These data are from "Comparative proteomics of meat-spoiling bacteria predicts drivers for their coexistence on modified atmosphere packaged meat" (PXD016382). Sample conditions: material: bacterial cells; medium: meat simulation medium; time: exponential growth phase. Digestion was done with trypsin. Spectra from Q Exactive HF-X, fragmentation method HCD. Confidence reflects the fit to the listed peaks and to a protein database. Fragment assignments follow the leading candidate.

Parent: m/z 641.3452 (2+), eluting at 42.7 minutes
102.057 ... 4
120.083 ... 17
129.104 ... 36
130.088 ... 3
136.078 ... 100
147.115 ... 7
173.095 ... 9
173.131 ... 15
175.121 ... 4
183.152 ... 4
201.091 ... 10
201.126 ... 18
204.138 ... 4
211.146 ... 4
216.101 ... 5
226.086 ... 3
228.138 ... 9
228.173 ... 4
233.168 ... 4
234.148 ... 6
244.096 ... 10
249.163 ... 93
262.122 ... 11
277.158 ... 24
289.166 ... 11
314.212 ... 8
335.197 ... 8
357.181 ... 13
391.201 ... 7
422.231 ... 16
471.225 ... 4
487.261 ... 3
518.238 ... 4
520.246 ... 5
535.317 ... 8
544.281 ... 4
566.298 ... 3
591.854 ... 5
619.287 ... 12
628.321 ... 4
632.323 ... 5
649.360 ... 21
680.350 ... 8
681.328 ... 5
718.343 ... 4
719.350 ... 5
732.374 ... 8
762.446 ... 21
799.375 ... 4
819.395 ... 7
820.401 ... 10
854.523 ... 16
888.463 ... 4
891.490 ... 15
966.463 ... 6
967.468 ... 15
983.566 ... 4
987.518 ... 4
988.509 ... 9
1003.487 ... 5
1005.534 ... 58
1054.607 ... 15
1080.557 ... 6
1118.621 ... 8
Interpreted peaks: y1 +K (147.12), y2 +S (234.15), y3 +T (335.20), y4 +S (422.23), y5 +L (535.32), y6 +N (649.36), y7 +L (762.45), y8 +E (891.49), y9 +N (1005.53), y10 +L (1118.62), b2 +YL (277.16), b3 +N (391.20), b4 +E (520.25), y1-H2O (129.10), y1-NH3 (130.09), y9-H2O (987.52), y9-NH3 (988.51), a2 (249.16), internal NE-CO (216.10), internal NE-H2O (226.09), internal LN (228.14), internal NE (244.10), internal LNE (357.18), internal NELN (471.23), imm E (102.06), imm Y (136.08)
Candidate peptides:
* YLNELNLSTSK 99%
Modifications: none
Elemental formula: C56H92N14O20
Calculated mass: 1280.6612 Da
Share of listed intensity explained: 64%
Cleavages seen: 10 of 10
Residues whose order the peaks leave open: none
Another precursor seems to contribute: SLIFTSSGPGEGK, charge 2, m/z 640.34; its peaks: b2 (201.13), y2 (204.14), b3 (314.21), y5 (487.26), y6 (544.28), y8 (718.34), y9 (819.40), y10 (966.46)